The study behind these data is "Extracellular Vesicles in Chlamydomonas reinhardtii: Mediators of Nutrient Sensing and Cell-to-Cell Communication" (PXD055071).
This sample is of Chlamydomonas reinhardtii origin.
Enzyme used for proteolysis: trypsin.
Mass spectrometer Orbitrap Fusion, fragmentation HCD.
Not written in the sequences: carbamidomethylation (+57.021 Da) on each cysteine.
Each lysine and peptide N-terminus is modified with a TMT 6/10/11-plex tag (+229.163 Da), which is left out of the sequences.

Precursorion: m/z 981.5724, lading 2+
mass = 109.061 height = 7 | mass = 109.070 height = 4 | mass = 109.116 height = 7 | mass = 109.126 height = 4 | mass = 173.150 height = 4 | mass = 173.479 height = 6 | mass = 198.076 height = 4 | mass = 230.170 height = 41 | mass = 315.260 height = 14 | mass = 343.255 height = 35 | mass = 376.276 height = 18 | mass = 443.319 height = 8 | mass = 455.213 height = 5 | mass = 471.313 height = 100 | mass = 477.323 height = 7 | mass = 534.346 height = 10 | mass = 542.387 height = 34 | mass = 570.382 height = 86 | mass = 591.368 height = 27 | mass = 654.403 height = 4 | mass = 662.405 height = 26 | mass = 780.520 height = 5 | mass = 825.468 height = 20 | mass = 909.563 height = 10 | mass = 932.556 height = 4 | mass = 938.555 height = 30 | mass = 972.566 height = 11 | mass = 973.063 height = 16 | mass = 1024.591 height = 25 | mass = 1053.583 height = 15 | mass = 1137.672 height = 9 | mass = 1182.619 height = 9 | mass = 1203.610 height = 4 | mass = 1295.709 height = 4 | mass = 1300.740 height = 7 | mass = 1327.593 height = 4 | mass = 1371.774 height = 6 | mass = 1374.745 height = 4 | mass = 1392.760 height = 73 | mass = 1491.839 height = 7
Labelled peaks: 230.170 [tag ion] | 315.260 [a1] | 343.255 [b1] | 376.276 [y1] | 443.319 [a2] | 455.213 [PLED internal] | 471.313 [b2] | 477.323 [y2] | 534.346 [y3] | 542.387 [a3] | 570.382 [b3] | 591.368 [y4] | 662.405 [y5] | 780.520 [b5] | 825.468 [y6] | 909.563 [b6] | 938.555 [y7] | 972.566 [parent-H2O++] | 973.063 [parent-NH3++] | 1024.591 [b7] | 1053.583 [y8] | 1137.672 [b8] | 1182.619 [y9] | 1295.709 [y10] | 1300.740 [b9] | 1371.774 [b10] | 1374.745 [y11-H2O] | 1392.760 [y11] | 1491.839 [y12]
Peptide call: LQVPLEDLYAGGTK
P(correct): 99%
Molecular formula: C84[13C]8H150N18[15N]2O26 | Error: +3.2 ppm | Cleavages seen: 13 of 13 | Protein: DnaJ-like protein (CHLRE_17g701500v5, A0A2K3CNY6) | Position in protein: 149-162 | Measured neutral mass: 1961.130 Da | Residues the ladder does not order: none